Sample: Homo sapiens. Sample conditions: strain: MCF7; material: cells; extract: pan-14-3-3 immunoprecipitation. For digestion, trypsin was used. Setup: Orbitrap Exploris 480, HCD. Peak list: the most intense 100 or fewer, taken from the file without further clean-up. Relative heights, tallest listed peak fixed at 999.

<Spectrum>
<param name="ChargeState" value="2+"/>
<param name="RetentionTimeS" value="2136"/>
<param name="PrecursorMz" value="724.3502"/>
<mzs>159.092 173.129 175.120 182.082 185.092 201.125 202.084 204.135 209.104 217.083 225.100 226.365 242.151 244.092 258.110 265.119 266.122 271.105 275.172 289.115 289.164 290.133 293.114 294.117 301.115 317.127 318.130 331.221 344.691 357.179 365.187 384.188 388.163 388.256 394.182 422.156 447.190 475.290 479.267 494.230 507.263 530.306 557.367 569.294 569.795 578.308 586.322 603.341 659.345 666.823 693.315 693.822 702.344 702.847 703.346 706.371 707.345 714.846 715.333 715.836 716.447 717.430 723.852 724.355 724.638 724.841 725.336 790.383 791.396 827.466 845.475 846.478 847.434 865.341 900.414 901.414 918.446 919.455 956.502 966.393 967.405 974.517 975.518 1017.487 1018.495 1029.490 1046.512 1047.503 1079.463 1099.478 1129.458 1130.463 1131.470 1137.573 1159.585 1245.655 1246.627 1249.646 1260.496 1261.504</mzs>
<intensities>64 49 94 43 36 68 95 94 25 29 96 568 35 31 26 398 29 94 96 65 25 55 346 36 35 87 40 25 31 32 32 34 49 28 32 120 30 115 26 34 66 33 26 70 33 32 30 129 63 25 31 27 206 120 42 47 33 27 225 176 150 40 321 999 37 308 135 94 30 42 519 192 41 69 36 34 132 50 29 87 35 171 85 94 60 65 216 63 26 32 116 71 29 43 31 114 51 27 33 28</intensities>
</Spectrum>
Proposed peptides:
  SNSIQQMEQLNR, secure
Elemental formula: C57H98N20O22S
Calculated monoisotopic mass: 1446.6885 Da
Precursor mass error: -1.8 ppm
Cleavages seen: 9 of 11
From protein: E3 ubiquitin-protein ligase HECW2 (HECW2, Q9P2P5)
Location: 850-861
Taxon: Homo sapiens
Precursor neutral mass: 1446.686 Da
Residues the ladder does not order: S1-N2, Q9-L10
Annotation: [(175.120, "y(1)"), (289.164, "y(2)"), (530.306, "y(4)"), (659.345, "y(5)"), (790.383, "y(6)"), (918.446, "y(7)"), (1046.512, "y(8)"), (1159.585, "y(9)"), (1246.627, "y(10)"), (202.084, "b(2)"), (289.115, "b(3)"), (1029.490, "y(8)-NH3"), (271.105, "b(3)-H2O"), (384.188, "b(4)-H2O"), (715.333, "prec-H2O^2+"), (724.355, "prec^2+"), (715.836, "prec-H2O^2+ iso1"), (919.455, "y(7) iso1")]